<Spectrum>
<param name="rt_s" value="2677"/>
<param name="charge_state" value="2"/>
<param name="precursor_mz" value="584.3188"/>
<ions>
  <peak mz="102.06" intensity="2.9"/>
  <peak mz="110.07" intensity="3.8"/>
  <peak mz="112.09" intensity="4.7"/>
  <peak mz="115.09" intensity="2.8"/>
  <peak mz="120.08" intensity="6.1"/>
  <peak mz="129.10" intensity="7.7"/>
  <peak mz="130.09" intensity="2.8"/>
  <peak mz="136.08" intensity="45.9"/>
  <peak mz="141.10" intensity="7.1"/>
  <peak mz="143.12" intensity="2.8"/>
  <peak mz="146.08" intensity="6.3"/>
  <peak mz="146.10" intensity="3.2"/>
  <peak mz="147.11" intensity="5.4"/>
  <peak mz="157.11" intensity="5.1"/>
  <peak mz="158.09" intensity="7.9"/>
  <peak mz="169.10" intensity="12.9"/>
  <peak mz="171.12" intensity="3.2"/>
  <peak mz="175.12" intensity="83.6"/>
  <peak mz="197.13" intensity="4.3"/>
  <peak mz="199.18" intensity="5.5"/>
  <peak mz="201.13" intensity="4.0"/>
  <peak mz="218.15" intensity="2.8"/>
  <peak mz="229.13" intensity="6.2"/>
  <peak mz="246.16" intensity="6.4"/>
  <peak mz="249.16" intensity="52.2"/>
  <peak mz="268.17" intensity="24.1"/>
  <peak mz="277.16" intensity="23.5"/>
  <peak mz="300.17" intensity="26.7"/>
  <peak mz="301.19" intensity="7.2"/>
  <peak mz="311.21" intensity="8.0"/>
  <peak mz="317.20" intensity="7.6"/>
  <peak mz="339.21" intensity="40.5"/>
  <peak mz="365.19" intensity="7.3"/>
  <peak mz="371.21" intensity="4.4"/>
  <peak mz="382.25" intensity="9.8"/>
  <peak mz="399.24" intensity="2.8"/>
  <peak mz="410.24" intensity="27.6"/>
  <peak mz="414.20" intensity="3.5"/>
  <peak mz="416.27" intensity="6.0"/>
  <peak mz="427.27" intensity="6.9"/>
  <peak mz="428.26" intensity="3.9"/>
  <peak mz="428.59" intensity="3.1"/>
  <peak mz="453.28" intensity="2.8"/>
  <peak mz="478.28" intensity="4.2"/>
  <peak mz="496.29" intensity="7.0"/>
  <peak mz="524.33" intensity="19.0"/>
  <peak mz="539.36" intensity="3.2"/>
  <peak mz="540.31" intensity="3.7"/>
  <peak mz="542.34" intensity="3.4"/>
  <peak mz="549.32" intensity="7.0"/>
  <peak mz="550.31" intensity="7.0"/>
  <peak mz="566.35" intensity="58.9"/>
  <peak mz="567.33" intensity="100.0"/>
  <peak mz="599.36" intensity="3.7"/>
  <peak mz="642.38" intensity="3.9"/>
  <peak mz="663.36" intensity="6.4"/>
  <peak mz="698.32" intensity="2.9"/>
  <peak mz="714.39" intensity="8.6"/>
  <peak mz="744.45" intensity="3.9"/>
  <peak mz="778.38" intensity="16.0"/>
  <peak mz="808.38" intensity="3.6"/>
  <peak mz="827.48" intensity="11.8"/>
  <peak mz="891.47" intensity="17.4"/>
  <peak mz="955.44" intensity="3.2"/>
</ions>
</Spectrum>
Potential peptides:
1. YLIDNAIM[Oxidation]AK (confidence 90%)
Elemental formula: C52H86N12O16S
Calculated monoisotopic mass: 1166.6005 Da
Precursor error: +19.3 ppm
Matched intensity: 29%
Bond coverage: 8 of 9
From protein: Toxin-antitoxin system HicB family antitoxin (KIJ07_06445, A0ABS7V3T5)
Organism: Leuconostoc gelidum
Neutral mass: 1166.623 Da
Fragment matches: {"y1-H2O": 129.10, "y1-NH3": 130.09, "imm Y": 136.08, "y1": 147.11, "y2-NH3": 201.13, "y2": 218.15, "a2": 249.16, "b2": 277.16, "y3-CH4SO": 301.19, "y3": 365.19, "internal IDNA": 414.20, "y4": 478.28, "y5": 549.32, "y6-CH4SO": 599.36, "y6": 663.36, "y7-CH4SO": 714.39, "y7": 778.38, "y8-CH4SO": 827.48, "y8": 891.47}

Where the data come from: Sample conditions: material: bacterial cells; medium: meat simulation medium; time: exponential growth phase. For digestion, trypsin was used. Instrument: Q Exactive HF-X; fragmentation: HCD.